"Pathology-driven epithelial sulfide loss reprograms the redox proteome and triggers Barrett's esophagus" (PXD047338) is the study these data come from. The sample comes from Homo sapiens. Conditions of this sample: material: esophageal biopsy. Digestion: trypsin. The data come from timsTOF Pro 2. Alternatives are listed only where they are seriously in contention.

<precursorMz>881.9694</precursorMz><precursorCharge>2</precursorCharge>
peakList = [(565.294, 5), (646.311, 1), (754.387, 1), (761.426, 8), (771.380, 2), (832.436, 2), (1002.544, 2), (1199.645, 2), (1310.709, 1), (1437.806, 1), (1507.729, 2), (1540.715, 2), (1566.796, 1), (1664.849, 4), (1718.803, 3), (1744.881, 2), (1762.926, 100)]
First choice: VPEQGYTKVPVPGYTK
How sure: 0.90
Chemical formula: C82H127N19O24
Precursor mass error: -3.3 ppm
Bond coverage: 4 of 15
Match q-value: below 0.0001
Source protein: Small proline-rich protein 3 (SPRR3, Q9UBC9)
Protein's organism: Homo sapiens
Matched peaks: y5 (565.294); y7 (761.426); y15++ (832.436); b9 (1002.544); y14 (1566.796); prec (1762.926)